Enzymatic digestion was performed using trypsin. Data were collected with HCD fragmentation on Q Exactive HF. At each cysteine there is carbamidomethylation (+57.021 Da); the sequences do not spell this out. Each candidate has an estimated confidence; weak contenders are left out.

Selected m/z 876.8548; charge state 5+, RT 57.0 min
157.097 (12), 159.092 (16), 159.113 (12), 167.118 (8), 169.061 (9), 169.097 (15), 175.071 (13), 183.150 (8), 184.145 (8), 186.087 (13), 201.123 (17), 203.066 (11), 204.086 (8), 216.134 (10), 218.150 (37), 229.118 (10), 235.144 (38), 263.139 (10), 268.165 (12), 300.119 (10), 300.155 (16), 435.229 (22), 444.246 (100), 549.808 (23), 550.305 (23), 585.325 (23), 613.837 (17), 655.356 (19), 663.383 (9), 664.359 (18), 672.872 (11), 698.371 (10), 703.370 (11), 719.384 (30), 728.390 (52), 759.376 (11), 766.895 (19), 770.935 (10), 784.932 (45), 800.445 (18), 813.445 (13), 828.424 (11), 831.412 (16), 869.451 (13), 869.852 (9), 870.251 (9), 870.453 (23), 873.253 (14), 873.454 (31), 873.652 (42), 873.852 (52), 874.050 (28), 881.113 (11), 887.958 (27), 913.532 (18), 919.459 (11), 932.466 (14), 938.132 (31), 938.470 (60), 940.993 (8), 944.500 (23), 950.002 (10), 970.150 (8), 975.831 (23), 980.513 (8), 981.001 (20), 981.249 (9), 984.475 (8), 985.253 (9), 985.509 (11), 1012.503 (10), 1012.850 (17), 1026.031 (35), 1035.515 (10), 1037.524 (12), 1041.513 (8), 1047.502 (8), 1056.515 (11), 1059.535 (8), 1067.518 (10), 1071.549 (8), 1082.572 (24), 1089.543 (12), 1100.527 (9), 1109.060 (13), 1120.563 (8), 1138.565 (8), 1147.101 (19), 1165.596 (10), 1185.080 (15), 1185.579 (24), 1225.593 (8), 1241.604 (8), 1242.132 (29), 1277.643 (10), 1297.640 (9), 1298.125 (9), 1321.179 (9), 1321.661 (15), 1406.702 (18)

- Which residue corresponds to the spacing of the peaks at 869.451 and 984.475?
  It works out to 115.024, which fits aspartate (D) (residue mass 115.027).

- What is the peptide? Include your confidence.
  GEILHLHIGQAGTQLGNSAW[+3.9949]ELYLLEHGLLQDGRPDPEAK
Match confidence: 90%

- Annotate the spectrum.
  immonium W 159.09; b2-H2O 169.06; int(GQ) 186.09; y2-NH3 201.12; y2 218.15; b3 300.16; y8++ 435.23; y4 444.25; b10++ 549.81; b5 550.31; b11++ 585.33; b12++ 613.84; b13-H2O++ 655.36; b6 663.38; b13++ 664.36; y13++ 698.37; b14-H2O++ 719.38; b14++ 728.39; y14++ 766.90; b15++ 784.93; b7 800.45; b16++ 813.45; y21+++ 828.42; y15++ 831.41; y8 869.45; b17++ 870.45; parent-H2O^5 873.25; parent-NH3^5 873.45; parent-NH3^5 M+1 873.65; parent-NH3^5 M+2 873.85; parent-NH3^5 M+3 874.05; y23+++ 881.11; y16++ 887.96; b8 913.53; y25+++ 938.13; y25+++ M+1 938.47; b19-NH3++ 940.99; y17++ 944.50; y26+++ 975.83; y9 984.48; y18++ 1026.03; y19++ 1082.57; b21++ 1109.06; y20++ 1147.10; b22++ 1165.60; y21++ 1242.13; y22++ 1277.64; y23++ 1321.18; y12-NH3 1321.66; y25++ 1406.70

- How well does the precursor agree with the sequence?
  The error is +1.8 ppm relative to the theoretical m/z of 876.8532.